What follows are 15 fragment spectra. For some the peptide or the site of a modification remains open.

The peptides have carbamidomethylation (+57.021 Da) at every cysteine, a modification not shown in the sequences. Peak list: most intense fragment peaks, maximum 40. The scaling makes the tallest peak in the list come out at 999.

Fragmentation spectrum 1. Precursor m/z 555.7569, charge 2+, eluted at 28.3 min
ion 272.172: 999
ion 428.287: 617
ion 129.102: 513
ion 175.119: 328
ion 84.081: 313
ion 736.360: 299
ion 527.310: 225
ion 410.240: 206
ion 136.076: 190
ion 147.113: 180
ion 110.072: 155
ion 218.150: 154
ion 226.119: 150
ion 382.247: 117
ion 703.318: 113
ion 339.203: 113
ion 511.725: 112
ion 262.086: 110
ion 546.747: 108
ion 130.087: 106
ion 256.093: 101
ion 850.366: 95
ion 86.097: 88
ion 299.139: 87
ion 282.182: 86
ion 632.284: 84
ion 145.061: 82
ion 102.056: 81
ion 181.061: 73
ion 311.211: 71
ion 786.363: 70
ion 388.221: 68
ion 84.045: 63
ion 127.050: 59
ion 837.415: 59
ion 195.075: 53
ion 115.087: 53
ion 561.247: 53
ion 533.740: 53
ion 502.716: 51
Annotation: no assignments
Best candidate: not identified
Precursor neutral mass: 1109.499 Da

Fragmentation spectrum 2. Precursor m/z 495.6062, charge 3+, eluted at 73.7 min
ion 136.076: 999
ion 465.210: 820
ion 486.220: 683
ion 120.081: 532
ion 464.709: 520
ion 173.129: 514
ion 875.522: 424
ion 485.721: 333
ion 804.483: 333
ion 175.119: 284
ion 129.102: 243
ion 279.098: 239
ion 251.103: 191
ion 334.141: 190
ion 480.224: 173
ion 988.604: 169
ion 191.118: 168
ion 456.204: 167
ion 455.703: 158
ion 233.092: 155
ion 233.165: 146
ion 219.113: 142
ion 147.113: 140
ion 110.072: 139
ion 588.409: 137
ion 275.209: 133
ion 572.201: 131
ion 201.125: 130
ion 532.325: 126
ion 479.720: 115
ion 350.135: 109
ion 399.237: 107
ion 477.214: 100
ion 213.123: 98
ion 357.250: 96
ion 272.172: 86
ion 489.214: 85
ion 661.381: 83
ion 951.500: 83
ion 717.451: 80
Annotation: no assignments
Best candidate: no peptide assigned
Precursor neutral mass: 1483.797 Da

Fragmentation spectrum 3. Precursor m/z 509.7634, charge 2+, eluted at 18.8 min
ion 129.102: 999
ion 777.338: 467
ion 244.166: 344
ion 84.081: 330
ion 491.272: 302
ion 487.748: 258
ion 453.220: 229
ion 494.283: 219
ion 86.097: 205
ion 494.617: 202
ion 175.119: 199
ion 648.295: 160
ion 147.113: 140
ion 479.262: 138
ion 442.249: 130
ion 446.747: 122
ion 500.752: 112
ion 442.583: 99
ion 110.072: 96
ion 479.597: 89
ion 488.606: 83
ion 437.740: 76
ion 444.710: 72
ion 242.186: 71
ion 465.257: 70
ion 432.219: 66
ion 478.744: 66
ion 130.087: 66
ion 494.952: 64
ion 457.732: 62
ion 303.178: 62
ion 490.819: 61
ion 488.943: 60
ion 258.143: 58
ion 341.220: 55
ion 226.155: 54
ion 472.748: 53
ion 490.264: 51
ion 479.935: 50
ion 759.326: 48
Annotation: 175.119: y1 +R | 303.178: y2 +Q | 432.219: y3 +E | 648.295: y5 +TD | 777.338: y6 +E | 453.220: y7++ +K | 242.186: b2 +IK | 759.326: y6-H2O | 444.710: y7-NH3++ | 500.752: prec-H2O++ | 84.081: imm K-NH3 | 86.097: imm L/I
Best candidate: IKETDEQR, probability 95%
Elemental formula: C41H71N13O17 | Matched intensity: 33% | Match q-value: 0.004 | Precursor neutral mass: 1017.512 Da

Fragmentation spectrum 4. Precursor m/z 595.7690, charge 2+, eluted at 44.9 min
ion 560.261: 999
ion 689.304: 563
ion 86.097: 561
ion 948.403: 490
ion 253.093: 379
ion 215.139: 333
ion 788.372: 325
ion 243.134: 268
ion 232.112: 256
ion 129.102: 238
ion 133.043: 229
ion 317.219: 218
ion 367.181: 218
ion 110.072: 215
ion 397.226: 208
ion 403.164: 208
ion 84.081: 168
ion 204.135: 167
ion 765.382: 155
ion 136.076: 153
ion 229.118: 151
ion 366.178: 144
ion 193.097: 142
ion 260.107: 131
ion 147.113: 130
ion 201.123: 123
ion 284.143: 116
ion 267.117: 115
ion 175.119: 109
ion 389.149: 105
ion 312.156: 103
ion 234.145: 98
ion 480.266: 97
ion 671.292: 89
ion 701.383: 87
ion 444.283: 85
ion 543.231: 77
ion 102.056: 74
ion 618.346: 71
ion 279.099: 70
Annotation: no assignments
Best candidate: unknown
Precursor neutral mass: 1189.523 Da

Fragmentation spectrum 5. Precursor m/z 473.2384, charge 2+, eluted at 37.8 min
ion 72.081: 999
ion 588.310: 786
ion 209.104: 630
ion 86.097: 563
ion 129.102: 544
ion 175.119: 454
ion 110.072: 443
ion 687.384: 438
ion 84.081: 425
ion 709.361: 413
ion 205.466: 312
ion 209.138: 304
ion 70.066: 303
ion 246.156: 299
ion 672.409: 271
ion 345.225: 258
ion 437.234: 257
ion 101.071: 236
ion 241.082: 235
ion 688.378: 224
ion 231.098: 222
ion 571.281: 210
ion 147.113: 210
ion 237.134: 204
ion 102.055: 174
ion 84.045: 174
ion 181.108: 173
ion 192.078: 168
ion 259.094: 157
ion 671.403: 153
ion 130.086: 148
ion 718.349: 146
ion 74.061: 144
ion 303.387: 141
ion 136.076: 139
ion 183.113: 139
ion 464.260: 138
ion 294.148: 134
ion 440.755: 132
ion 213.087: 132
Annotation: 175.119: y1 +R | 246.156: y2 +A | 345.225: y3 +V | 588.310: y5 +DQ | 687.384: y6 +V | 259.094: b2 +EE | 571.281: y5-NH3 | 241.082: b2-H2O | 102.055: a1 | 231.098: a2 | 72.081: imm V | 84.045: imm E-H2O | 101.071: imm Q
Best candidate: EEVDQVAR, probability 85%
Elemental formula: C38H64N12O16 | Matched intensity: 40% | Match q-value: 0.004 | Precursor neutral mass: 944.462 Da

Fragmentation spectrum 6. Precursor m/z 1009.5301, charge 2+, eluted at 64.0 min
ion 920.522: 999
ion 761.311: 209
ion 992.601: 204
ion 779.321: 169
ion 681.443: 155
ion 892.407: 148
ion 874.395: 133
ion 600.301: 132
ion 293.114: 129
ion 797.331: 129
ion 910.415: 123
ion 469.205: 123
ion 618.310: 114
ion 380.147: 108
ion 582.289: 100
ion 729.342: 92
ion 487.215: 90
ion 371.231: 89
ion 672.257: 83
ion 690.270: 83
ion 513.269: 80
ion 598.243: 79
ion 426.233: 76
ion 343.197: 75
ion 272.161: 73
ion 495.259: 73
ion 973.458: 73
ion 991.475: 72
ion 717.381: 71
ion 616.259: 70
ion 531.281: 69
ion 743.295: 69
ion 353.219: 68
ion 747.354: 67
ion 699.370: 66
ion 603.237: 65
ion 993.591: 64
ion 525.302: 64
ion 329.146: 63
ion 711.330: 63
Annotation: no assignments
Best candidate: none found
Precursor neutral mass: 2017.046 Da

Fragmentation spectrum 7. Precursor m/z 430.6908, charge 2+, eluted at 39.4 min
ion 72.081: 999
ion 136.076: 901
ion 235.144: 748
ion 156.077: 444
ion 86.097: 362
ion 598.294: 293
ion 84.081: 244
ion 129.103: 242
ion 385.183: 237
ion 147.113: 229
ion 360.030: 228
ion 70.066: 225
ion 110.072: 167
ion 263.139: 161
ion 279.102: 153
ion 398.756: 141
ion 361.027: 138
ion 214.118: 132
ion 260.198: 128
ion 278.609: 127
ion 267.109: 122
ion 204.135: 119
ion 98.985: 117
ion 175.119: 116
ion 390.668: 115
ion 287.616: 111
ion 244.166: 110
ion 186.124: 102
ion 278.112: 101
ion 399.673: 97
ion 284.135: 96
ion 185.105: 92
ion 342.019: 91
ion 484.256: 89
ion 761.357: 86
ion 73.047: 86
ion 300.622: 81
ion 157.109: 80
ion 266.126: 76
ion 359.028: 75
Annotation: no assignments
Best candidate: not identified
Precursor neutral mass: 859.367 Da

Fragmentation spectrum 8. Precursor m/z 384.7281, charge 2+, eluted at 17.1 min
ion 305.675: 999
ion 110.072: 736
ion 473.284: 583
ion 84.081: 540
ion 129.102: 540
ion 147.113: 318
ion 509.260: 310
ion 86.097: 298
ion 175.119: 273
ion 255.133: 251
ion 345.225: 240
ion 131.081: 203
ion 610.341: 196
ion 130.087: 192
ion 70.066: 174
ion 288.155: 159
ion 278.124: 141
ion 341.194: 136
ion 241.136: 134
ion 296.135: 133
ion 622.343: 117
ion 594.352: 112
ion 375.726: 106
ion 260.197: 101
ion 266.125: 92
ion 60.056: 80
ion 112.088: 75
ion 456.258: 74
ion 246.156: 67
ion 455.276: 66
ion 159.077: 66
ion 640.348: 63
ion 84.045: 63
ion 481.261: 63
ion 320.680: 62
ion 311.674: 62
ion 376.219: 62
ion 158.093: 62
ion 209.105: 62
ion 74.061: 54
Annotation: no assignments
Best candidate: no peptide assigned
Precursor neutral mass: 767.442 Da

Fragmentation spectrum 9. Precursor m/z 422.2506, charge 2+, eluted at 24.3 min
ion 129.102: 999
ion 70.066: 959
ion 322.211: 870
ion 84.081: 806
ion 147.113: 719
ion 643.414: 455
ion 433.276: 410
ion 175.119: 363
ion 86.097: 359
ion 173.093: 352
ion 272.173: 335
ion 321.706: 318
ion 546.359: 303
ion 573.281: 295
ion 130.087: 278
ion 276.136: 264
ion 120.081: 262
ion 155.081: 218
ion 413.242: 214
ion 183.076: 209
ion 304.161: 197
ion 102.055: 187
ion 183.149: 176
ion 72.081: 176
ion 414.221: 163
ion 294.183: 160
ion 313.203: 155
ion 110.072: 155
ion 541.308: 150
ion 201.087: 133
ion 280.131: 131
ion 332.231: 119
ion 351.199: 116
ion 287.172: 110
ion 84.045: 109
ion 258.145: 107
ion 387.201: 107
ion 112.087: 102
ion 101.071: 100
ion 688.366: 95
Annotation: 147.113: y1 +K | 332.231: y3 +GK | 433.276: y4 +T | 546.359: y5 +L | 643.414: y6 +P | 322.211: y6++ | 201.087: b2 +EA | 129.102: y1-H2O | 130.087: y1-NH3 | 313.203: y6-H2O++ | 183.076: b2-H2O | 280.131: b3-H2O | 102.055: a1 | 173.093: a2 | 413.242: prec-H2O++ | 287.172: internal TGK | 70.066: imm P | 84.045: imm E-H2O | 84.081: imm K-NH3 | 86.097: imm L/I
Best candidate: EAPLTGKK, probability 90%
Elemental formula: C37H66N10O12 | Matched intensity: 67% | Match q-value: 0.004 | Precursor neutral mass: 842.487 Da

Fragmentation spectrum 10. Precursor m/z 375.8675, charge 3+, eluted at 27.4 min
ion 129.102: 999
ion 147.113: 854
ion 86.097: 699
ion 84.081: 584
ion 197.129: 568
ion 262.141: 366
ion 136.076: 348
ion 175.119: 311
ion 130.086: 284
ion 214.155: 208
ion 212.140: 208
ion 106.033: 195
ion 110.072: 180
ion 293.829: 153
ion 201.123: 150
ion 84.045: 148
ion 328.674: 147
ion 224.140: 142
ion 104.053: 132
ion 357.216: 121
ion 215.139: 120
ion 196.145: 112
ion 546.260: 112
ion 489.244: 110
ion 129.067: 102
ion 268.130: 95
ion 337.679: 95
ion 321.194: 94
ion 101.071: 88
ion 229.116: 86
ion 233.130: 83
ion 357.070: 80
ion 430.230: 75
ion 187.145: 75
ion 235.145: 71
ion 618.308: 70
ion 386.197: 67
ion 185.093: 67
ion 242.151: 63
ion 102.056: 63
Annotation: no assignments
Best candidate: no peptide assigned
Precursor neutral mass: 1124.581 Da

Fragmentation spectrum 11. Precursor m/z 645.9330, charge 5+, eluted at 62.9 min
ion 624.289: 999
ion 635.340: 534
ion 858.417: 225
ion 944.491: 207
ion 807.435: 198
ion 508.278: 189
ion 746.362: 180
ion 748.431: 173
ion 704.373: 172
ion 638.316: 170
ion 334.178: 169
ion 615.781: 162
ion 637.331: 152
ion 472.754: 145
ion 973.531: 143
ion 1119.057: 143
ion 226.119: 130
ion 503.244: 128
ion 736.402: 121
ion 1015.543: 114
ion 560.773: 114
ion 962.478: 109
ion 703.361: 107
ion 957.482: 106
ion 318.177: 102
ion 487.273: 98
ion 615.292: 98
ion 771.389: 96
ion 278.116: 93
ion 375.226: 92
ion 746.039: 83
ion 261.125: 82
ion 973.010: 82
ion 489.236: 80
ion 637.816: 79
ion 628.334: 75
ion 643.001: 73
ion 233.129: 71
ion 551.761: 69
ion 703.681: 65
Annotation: no assignments
Best candidate: no confident match
Precursor neutral mass: 3224.629 Da

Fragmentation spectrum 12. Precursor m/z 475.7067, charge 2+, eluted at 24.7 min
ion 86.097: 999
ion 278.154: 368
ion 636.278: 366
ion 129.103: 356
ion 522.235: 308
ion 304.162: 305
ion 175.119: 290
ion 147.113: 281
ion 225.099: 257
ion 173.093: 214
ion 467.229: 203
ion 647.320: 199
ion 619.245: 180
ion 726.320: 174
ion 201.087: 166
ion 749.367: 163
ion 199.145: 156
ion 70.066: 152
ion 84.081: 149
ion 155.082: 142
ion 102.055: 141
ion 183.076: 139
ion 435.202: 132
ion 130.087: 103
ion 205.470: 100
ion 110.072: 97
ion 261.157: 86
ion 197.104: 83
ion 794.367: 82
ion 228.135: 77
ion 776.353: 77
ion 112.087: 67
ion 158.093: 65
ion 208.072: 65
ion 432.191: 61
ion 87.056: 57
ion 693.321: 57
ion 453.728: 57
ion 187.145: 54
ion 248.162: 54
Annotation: no assignments
Best candidate: unassigned
Precursor neutral mass: 949.399 Da

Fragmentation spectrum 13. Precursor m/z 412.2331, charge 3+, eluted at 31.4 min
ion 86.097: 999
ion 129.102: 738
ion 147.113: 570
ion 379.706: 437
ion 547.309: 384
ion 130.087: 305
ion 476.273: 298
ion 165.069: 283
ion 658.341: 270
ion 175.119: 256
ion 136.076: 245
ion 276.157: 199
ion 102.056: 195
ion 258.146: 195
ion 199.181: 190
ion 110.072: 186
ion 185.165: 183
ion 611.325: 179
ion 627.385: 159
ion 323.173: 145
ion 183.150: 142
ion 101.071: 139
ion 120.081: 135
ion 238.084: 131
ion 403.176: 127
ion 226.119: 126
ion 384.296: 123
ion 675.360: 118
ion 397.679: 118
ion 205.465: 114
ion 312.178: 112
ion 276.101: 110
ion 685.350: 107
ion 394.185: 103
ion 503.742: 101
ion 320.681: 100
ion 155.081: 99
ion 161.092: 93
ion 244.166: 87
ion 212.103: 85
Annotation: 147.113: y1 +K | 244.166: y2 +P | 627.385: y6 | 129.102: y1-H2O | 130.087: y1-NH3 | 161.092: a2 | 258.146: a3
Best candidate: TSPGAPPPASKPK, probability 60%
Precursor neutral mass: 1233.677 Da

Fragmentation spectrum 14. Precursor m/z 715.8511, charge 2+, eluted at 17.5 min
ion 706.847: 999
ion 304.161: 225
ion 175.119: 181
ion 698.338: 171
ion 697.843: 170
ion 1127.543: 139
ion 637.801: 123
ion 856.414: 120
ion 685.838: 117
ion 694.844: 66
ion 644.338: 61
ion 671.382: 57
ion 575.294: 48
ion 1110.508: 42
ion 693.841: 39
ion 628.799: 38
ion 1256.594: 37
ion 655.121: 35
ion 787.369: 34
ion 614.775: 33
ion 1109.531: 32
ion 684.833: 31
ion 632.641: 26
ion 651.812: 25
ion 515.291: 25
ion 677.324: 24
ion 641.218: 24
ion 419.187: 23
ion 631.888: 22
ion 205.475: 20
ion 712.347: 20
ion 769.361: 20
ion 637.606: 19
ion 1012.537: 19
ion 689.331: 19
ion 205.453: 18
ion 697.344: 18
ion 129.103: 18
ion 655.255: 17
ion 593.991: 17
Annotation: no assignments
Best candidate: no peptide assigned
Precursor neutral mass: 1429.688 Da

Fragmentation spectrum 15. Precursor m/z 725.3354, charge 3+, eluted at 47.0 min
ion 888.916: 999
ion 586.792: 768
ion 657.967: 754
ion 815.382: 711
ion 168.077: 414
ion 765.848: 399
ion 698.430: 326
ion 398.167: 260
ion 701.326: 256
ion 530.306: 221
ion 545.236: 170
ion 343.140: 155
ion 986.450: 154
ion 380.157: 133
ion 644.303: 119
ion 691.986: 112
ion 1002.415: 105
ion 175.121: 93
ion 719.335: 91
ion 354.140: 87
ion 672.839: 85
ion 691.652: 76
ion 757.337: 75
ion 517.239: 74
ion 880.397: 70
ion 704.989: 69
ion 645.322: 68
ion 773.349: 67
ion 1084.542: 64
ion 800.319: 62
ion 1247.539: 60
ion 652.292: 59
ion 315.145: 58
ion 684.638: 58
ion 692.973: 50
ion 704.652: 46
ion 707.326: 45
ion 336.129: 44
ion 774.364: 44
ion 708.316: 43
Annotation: no assignments
Best candidate: unidentified
Precursor neutral mass: 2172.984 Da

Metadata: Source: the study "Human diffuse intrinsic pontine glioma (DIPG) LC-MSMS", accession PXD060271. The sample derives from Homo sapiens. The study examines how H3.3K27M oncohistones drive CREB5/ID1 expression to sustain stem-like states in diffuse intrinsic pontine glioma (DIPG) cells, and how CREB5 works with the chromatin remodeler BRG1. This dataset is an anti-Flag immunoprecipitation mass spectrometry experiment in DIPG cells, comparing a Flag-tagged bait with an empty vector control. Whole cell lysates pulled down with anti-Flag affinity gel; eluates run on SDS-PAGE, Coomassie-stained, all bands excised and in-gel digested; LC-MS/MS on Q Exactive HF; proteins searched against human UniProt at 1% FDR. Digestion: trypsin. The measurements used Q Exactive HF as the mass spectrometer and HCD for fragmentation.